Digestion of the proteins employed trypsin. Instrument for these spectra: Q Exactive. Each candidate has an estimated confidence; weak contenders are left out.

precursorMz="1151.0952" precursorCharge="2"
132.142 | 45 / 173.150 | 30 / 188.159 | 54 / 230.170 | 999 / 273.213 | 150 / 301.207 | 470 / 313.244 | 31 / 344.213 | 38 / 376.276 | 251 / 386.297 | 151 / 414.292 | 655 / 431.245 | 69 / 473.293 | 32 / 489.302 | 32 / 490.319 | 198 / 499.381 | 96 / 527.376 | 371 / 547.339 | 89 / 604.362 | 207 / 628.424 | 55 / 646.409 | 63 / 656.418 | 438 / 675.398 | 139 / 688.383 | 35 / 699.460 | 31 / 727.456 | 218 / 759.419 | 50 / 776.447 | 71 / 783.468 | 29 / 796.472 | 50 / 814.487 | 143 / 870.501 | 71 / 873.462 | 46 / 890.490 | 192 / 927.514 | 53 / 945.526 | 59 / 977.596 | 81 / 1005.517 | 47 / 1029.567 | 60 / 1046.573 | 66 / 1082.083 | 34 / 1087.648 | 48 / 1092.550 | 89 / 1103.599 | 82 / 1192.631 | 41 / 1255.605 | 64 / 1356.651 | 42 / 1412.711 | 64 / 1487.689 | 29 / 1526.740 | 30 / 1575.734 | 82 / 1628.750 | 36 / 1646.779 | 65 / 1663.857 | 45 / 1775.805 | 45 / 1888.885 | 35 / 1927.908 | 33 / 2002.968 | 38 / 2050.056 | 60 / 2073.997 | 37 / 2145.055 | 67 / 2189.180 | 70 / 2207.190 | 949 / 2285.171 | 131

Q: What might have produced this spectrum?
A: (tmt)-ALIEASMTYSDNTANNK(tmt)
How sure: confident

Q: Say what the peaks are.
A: whole tag (230.170), a1 (273.213), b1 (301.207), y1 (376.276), a2 (386.297), b2 (414.292), y2-NH3 (473.293), y2 (490.319), a3 (499.381), b3 (527.376), y3 (604.362), a4 (628.424), b4 (656.418), y4 (675.398), a5 (699.460), b5 (727.456), y5-NH3 (759.419), y5 (776.447), b6-H2O (796.472), b6 (814.487), y6-NH3 (873.462), y6 (890.490), b7-H2O (927.514), b7 (945.526), y7 (1005.517), b8 (1046.573), y8 (1092.550), y9 (1255.605), y10 (1356.651), y11 (1487.689), y13-NH3 (1628.750)

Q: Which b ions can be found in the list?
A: b1, b2, b3, b4, b5, b6, b7 and b8.

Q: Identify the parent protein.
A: Beta-lactamase (blaZ, P00807), residues 112 to 128 (shared; other genes: 4).